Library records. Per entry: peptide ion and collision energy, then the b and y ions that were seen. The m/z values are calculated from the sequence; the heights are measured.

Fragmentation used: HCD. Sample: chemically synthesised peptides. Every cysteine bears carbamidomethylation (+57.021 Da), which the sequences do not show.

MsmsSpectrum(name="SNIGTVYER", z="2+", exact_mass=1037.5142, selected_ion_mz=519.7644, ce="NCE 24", mz_values=[175.119, 202.082, 304.162, 315.166, 372.188, 419.227, 467.225, 473.235, 566.293, 667.341, 724.362, 837.446], intensity_values=[3, 91, 3, 18, 4, 6, 17, 2, 17, 19, 100, 31], ion=["y1", "b2", "y2", "b3", "b4", "y7++", "y3", "b5", "y4", "y5", "y6", "y7"])

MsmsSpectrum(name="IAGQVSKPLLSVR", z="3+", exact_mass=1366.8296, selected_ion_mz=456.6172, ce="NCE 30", mz_values=[175.119, 185.128, 242.150, 274.187, 342.724, 361.219, 370.208, 406.771, 450.287, 474.303, 499.821, 563.851, 587.388, 592.362, 627.880, 684.440, 812.535, 899.567, 998.636], intensity_values=[10, 23, 3, 2, 10, 8, 2, 4, 6, 9, 14, 5, 6, 63, 88, 100, 15, 43, 16], ion=["y1", "b2", "b3", "y2", "y6++", "y3", "b4", "y7++", "y8++", "y4", "y9++", "y10++", "y5", "y11++", "y12++", "y6", "y7", "y8", "y9"])

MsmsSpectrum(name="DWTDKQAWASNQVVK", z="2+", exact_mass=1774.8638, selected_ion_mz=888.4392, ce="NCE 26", mz_values=[147.113, 246.181, 302.114, 345.250, 403.161, 473.308, 518.188, 587.351, 629.849, 646.283, 674.383, 687.362, 716.318, 737.886, 745.420, 765.852, 774.342, 815.386, 830.926, 845.379, 931.500, 1002.537, 1031.458, 1102.495, 1130.595, 1189.527, 1258.690, 1373.717, 1431.629, 1474.765, 1530.697], intensity_values=[33, 38, 48, 14, 17, 6, 19, 14, 42, 20, 41, 20, 47, 52, 80, 20, 48, 11, 75, 47, 80, 100, 28, 16, 73, 11, 12, 11, 6, 5, 5], ion=["y1", "y2", "b2", "y3", "b3", "y4", "b4", "y5", "y11++", "b5", "y6", "y12++", "b12++", "y13++", "y7", "b13++", "b6", "b14++", "y14++", "b7", "y8", "y9", "b8", "b9", "y10", "b10", "y11", "y12", "b12", "y13", "b13"])

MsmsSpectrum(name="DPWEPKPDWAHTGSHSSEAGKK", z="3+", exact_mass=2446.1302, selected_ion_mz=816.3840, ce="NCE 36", mz_values=[147.113, 213.087, 275.208, 332.229, 399.166, 403.266, 528.209, 532.309, 544.770, 613.300, 619.341, 648.818, 706.373, 741.858, 753.357, 759.344, 799.371, 843.432, 847.898, 850.409, 911.945, 930.464, 960.472, 965.436, 987.485, 1024.993, 1088.533, 1151.516, 1222.553, 1225.592, 1296.629], intensity_values=[44, 73, 21, 20, 100, 29, 44, 5, 17, 15, 14, 6, 27, 23, 9, 8, 6, 15, 94, 8, 9, 11, 59, 8, 33, 9, 30, 5, 6, 14, 5], ion=["y1", "b2", "y2", "y3", "b3", "y4", "b4", "y5", "y11++", "y12++", "y6", "y13++", "y7", "y14++", "b6", "b13++", "y15++", "y8", "y16++", "b7", "y17++", "y9", "y18++", "b8", "y10", "y19++", "y11", "b9", "b10", "y12", "y13"])

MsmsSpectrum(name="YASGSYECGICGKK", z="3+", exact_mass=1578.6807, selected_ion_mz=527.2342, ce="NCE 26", mz_values=[147.113, 235.108, 332.229, 411.702, 492.260, 557.755, 601.271, 629.781, 662.365, 673.297, 708.816, 822.396, 951.439, 1114.502], intensity_values=[2, 18, 2, 3, 5, 4, 5, 11, 5, 100, 37, 5, 4, 1], ion=["y1", "b2", "y3", "y7++", "y4", "y9++", "y10++", "y11++", "y6", "y12++", "y13++", "y7", "y8", "y9"])

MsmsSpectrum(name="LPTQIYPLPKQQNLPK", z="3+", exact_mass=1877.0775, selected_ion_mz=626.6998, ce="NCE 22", mz_values=[147.113, 211.144, 244.166, 312.192, 440.250, 476.782, 533.324, 553.334, 581.851, 663.382, 704.403, 716.398, 719.924, 727.410, 761.425, 783.954, 813.451, 834.478, 926.535, 952.557, 1162.694], intensity_values=[15, 26, 52, 7, 19, 52, 7, 15, 26, 56, 7, 26, 63, 15, 19, 37, 15, 100, 30, 22, 7], ion=["y1", "b2", "y2", "b3", "b4", "y8++", "y9++", "b5", "y10++", "y11++", "b12++", "b6", "y12++", "y6", "b13++", "y13++", "b7", "y14++", "b8", "y8", "y10"])

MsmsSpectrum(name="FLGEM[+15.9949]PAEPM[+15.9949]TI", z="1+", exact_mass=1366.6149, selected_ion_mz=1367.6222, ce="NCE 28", mz_values=[261.160, 380.185, 477.238, 594.259, 606.280, 677.317, 691.312, 762.349, 774.370, 891.392, 921.406, 988.444, 1107.470, 1135.480, 1236.527], intensity_values=[2, 3, 69, 22, 8, 1, 3, 16, 75, 100, 8, 2, 4, 4, 3], ion=["b2", "y3", "y4", "b5", "y5", "y6", "b6", "b7", "y7", "b8", "y8", "b9", "y10", "b10", "b11"])

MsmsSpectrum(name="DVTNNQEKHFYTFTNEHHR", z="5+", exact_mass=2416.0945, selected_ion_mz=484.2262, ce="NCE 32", mz_values=[156.593, 175.119, 215.103, 225.122, 289.643, 312.178, 346.665, 397.189, 449.237, 470.723, 496.897, 521.247, 578.279, 582.610, 602.778, 613.948, 663.310, 676.313, 692.322, 701.324, 739.339, 744.842, 793.370, 808.889, 873.411, 940.438, 1041.486, 1204.549], intensity_values=[3, 100, 57, 48, 8, 97, 14, 50, 80, 46, 36, 90, 40, 7, 54, 7, 26, 55, 70, 15, 6, 37, 84, 7, 15, 43, 41, 15], ion=["y2++", "y1", "b2", "y3++", "y4++", "y2", "y5++", "y6++", "y3", "y7++", "y11+++", "y8++", "y4", "y13+++", "y9++", "b15+++", "y15+++", "y10++", "y5", "y16+++", "b12++", "y11++", "y6", "y12++", "y13++", "y7", "y8", "y9"])

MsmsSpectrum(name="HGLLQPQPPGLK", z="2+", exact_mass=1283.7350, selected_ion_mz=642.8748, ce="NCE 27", mz_values=[147.113, 195.088, 260.197, 308.172, 317.218, 387.716, 414.271, 421.256, 436.243, 511.324, 549.314, 646.367, 736.435, 774.426, 864.494, 871.478, 977.578, 1025.553, 1090.662, 1138.637, 1147.683], intensity_values=[15, 45, 6, 34, 2, 2, 16, 33, 2, 100, 67, 2, 81, 51, 15, 6, 33, 6, 26, 10, 36], ion=["y1", "b2", "y2", "b3", "y3", "b7++", "y4", "b4", "b8++", "y5", "b5", "b6", "y7", "b7", "y8", "b8", "y9", "b10", "y10", "b11", "y11"])

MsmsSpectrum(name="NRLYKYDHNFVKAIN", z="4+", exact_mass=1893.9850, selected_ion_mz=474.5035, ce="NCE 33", mz_values=[133.061, 246.145, 271.151, 317.182, 338.200, 364.186, 384.235, 402.200, 419.732, 445.277, 451.223, 471.761, 477.246, 526.944, 529.275, 544.345, 545.775, 547.299, 550.623, 588.318, 602.797, 610.807, 674.854, 675.394, 676.331, 691.414, 725.865, 789.912, 805.457, 825.431, 838.457, 953.484], intensity_values=[100, 9, 24, 2, 1, 13, 32, 28, 6, 22, 6, 6, 17, 2, 3, 19, 79, 37, 27, 5, 21, 7, 2, 12, 25, 5, 35, 6, 1, 4, 7, 7], ion=["y1", "y2", "b2", "y3", "b5++", "b8+++", "b3", "b9+++", "b6++", "y4", "b10+++", "y8++", "b7++", "b12+++", "y9++", "y5", "b8++", "b4", "b13+++", "b14+++", "b9++", "y10++", "y11++", "b5", "b10++", "y6", "b11++", "b12++", "y7", "b13++", "b6", "b7"])